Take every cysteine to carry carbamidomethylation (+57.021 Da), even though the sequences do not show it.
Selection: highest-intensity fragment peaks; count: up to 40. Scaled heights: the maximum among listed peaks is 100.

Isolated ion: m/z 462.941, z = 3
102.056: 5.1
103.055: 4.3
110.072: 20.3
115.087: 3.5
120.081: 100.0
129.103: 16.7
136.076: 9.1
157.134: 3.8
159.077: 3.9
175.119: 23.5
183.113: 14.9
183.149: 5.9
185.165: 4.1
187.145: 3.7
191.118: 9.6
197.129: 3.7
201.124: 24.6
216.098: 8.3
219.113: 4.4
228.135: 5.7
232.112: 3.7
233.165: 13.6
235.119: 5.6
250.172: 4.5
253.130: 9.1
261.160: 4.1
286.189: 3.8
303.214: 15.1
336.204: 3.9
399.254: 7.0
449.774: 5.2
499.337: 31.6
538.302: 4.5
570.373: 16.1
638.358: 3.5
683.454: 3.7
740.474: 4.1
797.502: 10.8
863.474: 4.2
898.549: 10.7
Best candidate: EVFLTGGLAPVKR [0.99]
Elemental formula: C64H107N17O17 | Theoretical neutral mass: 1385.8031 Da | Explained intensity: 69% | Cleavages seen: 8 of 12 | From protein: Proline iminopeptidase (NCU07415, Q7S1F8) | Residues: 193-205 | Organism: Neurospora crassa | Observed mass: 1385.801 Da | Order not fixed by the main ion series: E1-L4, P10-V11
Fragment matches:
  120.081 immonium F
  499.337 y4+
  201.124 a2+
  175.119 y1+
  570.373 y5+
  303.214 y2+
  233.165 int FL-CO
  797.502 y8+
  898.549 y9+
  216.098 int TGG
  399.254 y8++
  228.135 int GGL
  449.774 y9++
  102.056 a1+
  250.172 y4++
  740.474 y7+
  261.160 int FL
  159.077 int TG
  286.189 y2-NH3+
  197.129 int PV
  683.454 y6+

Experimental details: In terms of species, the sample is from Neurospora crassa. Recorded for this sample: strain: FGSC 2489; genotype: wild type; medium: Vogel's salts, pre-grown on 2% sucrose; treatment: D-xylose; dose: 2 mM; time: 2 minute. Proteins were proteolysed with trypsin. Which instrument? Q Exactive.